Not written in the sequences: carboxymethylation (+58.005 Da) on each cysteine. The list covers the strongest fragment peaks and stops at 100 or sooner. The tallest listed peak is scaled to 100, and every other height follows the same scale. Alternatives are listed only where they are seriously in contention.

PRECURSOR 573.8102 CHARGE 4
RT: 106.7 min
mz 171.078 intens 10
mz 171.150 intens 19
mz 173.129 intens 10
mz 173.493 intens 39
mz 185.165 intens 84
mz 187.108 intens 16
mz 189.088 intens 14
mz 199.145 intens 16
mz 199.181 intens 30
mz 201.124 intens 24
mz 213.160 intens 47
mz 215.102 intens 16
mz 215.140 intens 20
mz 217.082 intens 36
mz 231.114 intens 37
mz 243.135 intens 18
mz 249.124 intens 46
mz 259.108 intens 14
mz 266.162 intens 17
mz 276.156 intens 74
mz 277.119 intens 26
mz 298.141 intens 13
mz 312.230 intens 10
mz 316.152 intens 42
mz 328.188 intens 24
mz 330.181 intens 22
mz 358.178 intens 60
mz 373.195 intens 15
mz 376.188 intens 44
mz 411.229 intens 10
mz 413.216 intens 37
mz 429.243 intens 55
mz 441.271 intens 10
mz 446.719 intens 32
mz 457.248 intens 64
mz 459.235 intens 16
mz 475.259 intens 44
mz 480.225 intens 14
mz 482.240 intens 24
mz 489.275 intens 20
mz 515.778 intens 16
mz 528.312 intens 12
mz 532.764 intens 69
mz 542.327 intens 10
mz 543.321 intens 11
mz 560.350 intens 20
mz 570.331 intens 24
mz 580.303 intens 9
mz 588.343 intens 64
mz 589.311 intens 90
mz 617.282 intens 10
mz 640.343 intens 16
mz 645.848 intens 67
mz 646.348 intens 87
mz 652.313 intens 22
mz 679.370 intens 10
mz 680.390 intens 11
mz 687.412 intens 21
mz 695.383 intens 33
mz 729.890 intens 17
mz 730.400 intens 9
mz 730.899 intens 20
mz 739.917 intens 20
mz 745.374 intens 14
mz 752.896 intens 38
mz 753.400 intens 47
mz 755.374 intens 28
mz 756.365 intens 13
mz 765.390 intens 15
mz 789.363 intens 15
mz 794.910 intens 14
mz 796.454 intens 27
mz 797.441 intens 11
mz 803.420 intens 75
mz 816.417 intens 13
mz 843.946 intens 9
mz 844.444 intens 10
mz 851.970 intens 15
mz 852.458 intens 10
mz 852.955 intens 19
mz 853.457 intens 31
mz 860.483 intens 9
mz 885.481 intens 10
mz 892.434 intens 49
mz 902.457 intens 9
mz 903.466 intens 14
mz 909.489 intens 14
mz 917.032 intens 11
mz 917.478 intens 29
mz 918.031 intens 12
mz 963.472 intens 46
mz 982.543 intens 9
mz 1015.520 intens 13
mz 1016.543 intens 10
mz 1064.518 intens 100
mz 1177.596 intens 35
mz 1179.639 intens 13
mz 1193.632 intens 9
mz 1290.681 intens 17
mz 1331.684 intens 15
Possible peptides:
1. EFVVLVTDVLITAHDNIHKE: 99%
Modified residues: none | Monoisotopic mass: 2291.2161 Da | Precursor error: -1.9 ppm | Explained intensity: 73% | Backbone bonds with an ion: 16 of 19 | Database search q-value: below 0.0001 | Source protein: Protein S100-A12 (S100A12, P80310) | Position in protein: 73-92 | Species: Sus scrofa | Precursor neutral mass: 2291.212 Da
Peaks accounted for:
ion	m/z
y(2)	276.156
y(3)	413.216
y(5)	640.343
y(6)	755.374
y(7)	892.434
y(7)^2	446.719
y(8)	963.472
y(8)^2	482.240
y(9)	1064.518
y(9)^2	532.764
y(10)	1177.596
y(10)^2	589.311
y(11)	1290.681
y(11)^2	645.848
y(12)^2	695.383
y(13)^2	752.896
y(14)^2	803.420
y(15)^2	852.955
y(16)^2	909.489
b(2)	277.119
b(3)	376.188
b(4)	475.259
b(5)	588.343
b(6)	687.412
y(10)-H2O^2	580.303
y(14)-NH3^2	794.910
y(15)-H2O^2	843.946
y(15)-NH3^2	844.444
b(2)-H2O	259.108
b(3)-H2O	358.178
b(4)-H2O	457.248
b(5)-H2O	570.331
b(8)-H2O	885.481
a(2)	249.124
a(5)	560.350
internal-VV-CO	171.150
internal-VT-CO	173.129
internal-VL-CO	185.165
internal-DV-CO	187.108
internal-TD-CO	189.088
internal-VV	199.145
internal-VT	201.124
internal-VL	213.160
internal-DV	215.102
internal-IT	215.140
internal-TD	217.082
internal-HK	266.162
internal-VTD-H2O	298.141
internal-VVL	312.230
internal-VTD	316.152
internal-DVL	328.188
internal-DVLI	441.271
internal-HDNI	480.225
y(11)^2 iso1	646.348
y(13)^2 iso1	753.400
y(15)^2 iso1	853.457

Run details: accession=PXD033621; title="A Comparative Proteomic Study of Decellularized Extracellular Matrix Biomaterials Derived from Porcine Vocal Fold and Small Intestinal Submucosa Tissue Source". The sample analysed here came from Sus scrofa. Sample conditions: material: vocal fold; treatment: decellularized. enzyme=trypsin. The experiment used Orbitrap Fusion as its mass spectrometer.